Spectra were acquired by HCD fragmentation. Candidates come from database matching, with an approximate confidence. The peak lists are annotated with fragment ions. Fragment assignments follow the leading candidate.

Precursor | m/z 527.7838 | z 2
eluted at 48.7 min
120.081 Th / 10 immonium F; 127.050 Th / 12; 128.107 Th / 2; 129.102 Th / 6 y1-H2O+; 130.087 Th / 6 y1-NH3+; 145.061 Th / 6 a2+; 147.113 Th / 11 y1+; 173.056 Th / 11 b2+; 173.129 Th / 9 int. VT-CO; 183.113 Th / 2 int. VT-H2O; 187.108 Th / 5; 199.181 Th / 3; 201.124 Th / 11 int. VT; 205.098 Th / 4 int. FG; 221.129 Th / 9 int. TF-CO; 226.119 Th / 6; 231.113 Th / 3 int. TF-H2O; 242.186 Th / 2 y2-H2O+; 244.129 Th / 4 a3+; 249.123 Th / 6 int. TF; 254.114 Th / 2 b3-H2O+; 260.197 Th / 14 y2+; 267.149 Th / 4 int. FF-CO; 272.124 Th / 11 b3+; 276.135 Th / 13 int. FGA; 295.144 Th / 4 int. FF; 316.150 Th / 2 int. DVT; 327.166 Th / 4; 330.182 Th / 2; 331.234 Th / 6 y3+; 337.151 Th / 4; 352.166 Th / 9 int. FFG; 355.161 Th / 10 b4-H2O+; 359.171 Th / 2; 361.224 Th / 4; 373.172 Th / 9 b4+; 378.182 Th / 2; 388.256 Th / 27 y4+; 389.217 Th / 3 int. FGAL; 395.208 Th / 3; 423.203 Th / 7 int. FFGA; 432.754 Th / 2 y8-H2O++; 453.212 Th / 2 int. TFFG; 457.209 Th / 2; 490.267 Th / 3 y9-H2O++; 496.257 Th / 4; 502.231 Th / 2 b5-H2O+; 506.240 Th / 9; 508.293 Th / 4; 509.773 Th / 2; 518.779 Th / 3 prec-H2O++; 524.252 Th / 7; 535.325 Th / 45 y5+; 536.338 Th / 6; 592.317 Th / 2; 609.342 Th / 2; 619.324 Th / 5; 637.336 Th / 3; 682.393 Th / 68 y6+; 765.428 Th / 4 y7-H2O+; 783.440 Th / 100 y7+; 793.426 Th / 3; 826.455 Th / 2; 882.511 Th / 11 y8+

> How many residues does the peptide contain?
Residues: 10.

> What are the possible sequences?
GDVTFFGALK (prob. 0.99)

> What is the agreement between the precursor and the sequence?
The theoretical value, m/z 527.7820, yields a relative error of +3.4 ppm.